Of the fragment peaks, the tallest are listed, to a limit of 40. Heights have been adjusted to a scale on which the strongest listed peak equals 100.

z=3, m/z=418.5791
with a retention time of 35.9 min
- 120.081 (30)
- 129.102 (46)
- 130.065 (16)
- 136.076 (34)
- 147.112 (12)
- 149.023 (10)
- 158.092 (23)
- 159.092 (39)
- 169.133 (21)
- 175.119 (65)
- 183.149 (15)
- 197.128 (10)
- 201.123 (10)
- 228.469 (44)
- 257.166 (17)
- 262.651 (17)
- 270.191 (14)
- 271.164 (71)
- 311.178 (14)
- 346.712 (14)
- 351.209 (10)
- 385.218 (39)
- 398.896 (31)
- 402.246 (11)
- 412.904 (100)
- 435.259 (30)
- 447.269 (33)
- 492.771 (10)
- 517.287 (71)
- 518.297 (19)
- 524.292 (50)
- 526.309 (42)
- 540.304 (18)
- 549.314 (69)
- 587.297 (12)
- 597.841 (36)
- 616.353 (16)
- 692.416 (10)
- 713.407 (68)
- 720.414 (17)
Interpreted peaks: 158.092: y1-NH3, 159.092: imm W, 169.133: internal PV-CO, 175.119: y1, 197.128: internal PV, 262.651: b4-NH3^2, 270.191: b2, 271.164: b4^2, 311.178: b5-NH3^2, 385.218: b3, 412.904: parent-NH3^3, 435.259: y7^2, 447.269: b8^2, 492.771: y8^2, 517.287: y4, 524.292: b4-NH3, 540.304: b9^2, 549.314: y9^2, 616.353: y5, 713.407: y6, 720.414: b6-NH3
Rank 1: RLDRPVVGWR (near certain)
Modified residues: none; Chemical formula: C56H92N20O13; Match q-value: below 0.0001; Protein: Dehydrogenase/reductase SDR family member 13 (DHRS13, Q6UX07); Residues: 182-191; Organism: Homo sapiens

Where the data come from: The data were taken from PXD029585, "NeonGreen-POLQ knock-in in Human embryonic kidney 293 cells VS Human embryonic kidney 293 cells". Sample origin: Homo sapiens. Sample details: strain: HEK-293T; material: nuclear extract; extract: mNeonGreen-Trap immunoprecipitation. The enzyme used for digestion was trypsin. Mass spectrometer: Orbitrap Exploris 480. Fragmentation method: HCD.